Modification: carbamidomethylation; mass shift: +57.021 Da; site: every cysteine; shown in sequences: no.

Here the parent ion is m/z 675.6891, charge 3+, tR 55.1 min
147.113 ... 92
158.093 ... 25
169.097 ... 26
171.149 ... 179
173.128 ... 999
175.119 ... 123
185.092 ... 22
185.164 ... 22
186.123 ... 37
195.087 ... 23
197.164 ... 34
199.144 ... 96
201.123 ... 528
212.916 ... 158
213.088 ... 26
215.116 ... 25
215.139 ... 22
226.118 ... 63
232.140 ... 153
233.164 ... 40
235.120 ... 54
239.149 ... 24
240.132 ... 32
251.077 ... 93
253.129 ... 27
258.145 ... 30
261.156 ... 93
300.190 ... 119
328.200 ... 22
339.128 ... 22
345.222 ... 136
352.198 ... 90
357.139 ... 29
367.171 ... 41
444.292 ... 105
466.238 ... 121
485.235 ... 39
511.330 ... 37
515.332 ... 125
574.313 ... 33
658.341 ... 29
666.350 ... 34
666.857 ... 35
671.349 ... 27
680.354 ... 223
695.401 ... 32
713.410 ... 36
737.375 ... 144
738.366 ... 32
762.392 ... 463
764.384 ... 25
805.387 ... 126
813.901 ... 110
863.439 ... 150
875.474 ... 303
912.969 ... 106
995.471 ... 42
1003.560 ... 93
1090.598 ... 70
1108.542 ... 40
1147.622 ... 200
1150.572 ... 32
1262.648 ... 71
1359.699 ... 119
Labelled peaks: 158.093 is y1-NH3; 171.149 is int. VV-CO; 173.128 is a2; 175.119 is y1; 185.092 is int. PD-CO; 199.144 is int. VV; 201.123 is b2; 213.088 is int. PD; 215.116 is y2-NH3; 232.140 is y2; 253.129 is int. VH[Oxidation]; 300.190 is b3; 328.200 is y3-NH3; 345.222 is y3; 352.198 is int. VVH[Oxidation]; 357.139 is int. PDGS; 367.171 is int. VH[Oxidation]N; 444.292 is y4; 466.238 is int. VVH[Oxidation]N; 485.235 is int. PDGSK; 515.332 is y5; 574.313 is y11++; 658.341 is y6-NH3; 666.350 is b6; 666.857 is b13-H2O++; 671.349 is y13-H2O++; 680.354 is y13++; 737.375 is y14++; 762.392 is y7; 805.387 is y15-NH3++; 813.901 is y15++; 863.439 is y16++; 875.474 is y8; 912.969 is y17++; 1003.560 is y9; 1090.598 is y10; 1147.622 is y11; 1150.572 is b11; 1262.648 is y12; 1359.699 is y13
Putative IDs:
#1 SIVVH[Oxidation]NPDGSKLSCAVIGR: very likely, 90%
Mods: oxidation on H5
Precursor mass error: -0.9 ppm
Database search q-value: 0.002
Protein: Superoxide dismutase copper/zinc binding domain-containing protein (DPMN_117744, A0A9D4JL19)
Location: 223-241
Residues whose order the peaks leave open: S1-I2, S13-C14

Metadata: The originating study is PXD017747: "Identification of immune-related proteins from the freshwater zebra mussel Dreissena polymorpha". Sample source (organism): Dreissena polymorpha. Digest: trypsin. The instrument in this experiment was Q Exactive HF.